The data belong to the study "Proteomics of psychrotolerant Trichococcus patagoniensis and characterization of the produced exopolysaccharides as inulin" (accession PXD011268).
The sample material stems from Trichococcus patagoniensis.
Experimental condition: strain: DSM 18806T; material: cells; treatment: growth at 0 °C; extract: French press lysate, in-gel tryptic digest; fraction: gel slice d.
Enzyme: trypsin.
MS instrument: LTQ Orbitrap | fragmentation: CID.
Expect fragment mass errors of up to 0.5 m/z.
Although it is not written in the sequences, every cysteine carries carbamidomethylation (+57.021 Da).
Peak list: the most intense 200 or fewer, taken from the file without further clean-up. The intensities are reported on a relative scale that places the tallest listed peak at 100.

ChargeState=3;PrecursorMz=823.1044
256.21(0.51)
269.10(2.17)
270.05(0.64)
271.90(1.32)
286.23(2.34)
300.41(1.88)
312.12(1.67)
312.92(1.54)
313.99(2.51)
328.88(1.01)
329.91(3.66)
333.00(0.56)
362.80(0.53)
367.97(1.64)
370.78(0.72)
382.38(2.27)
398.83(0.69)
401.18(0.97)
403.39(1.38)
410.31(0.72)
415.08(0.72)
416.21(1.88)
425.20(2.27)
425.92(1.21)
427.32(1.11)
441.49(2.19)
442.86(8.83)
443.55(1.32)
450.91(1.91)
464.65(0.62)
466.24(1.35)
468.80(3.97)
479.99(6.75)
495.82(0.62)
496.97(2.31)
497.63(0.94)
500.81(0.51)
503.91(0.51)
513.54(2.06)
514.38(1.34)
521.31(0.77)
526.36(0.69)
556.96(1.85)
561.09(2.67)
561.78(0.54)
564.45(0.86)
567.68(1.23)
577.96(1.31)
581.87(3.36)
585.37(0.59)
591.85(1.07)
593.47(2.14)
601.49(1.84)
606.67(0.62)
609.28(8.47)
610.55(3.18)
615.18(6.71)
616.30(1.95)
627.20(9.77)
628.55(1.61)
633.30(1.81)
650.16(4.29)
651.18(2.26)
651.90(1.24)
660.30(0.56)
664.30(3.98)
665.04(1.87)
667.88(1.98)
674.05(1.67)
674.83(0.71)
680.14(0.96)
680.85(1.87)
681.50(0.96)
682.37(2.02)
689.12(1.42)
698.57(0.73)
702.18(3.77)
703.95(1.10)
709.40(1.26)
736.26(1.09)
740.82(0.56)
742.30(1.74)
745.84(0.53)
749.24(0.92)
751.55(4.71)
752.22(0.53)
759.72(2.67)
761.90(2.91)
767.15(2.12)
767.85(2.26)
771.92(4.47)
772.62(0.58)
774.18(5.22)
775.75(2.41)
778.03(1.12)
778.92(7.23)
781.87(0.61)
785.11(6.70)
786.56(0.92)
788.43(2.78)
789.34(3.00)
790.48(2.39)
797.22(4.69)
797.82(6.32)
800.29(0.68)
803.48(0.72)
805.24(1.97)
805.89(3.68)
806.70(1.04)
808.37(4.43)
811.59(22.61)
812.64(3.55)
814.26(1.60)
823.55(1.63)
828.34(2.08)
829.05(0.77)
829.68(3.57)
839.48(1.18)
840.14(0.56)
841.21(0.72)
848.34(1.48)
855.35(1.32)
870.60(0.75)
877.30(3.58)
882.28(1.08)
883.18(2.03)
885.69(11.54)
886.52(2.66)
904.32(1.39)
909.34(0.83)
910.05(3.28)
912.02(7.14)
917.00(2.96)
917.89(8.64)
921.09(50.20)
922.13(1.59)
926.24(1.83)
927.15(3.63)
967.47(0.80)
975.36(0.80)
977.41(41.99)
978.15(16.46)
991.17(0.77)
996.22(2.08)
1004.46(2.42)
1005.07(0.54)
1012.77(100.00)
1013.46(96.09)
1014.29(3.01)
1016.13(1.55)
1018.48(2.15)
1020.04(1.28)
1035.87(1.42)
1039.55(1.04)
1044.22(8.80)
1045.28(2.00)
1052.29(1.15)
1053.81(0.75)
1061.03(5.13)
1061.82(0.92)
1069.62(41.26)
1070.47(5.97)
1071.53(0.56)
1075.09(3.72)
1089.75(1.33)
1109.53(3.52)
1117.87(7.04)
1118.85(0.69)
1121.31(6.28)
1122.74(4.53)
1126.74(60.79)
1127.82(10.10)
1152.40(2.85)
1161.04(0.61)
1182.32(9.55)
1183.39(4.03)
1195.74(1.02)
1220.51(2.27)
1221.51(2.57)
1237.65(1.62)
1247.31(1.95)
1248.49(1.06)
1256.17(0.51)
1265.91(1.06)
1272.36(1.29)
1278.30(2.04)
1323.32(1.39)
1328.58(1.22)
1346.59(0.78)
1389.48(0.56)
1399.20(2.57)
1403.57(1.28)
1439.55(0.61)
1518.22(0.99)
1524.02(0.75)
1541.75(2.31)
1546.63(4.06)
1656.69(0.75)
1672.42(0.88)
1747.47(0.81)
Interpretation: NTNIAIADIAHLVGFQSPSHFSK - 99%
Modified residues: none | Elemental formula: C111H171N31O33 | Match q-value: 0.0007 | Source protein: Helix-turn-helix protein (C8U37_104135, A0A2T5INV2) | Position in protein: 229-251 | Observed mass: 2466.291 Da | Residues whose order the peaks leave open: N1-T2, D8-I9, A10-L12, G14-F15, S17-H20, F21-K23
Ion assignments:
329.91  b3
442.86  b4
609.28  b6-H2O
627.20  b6
775.75  b15 2+
789.34  y7
885.69  y16 2+
921.09  y17 2+
977.41  y18 2+
1012.77  y19 2+
1044.22  b20 2+
1069.62  y20 2+
1121.31  y10
1126.74  y21 2+
1220.51  y11
1541.75  y14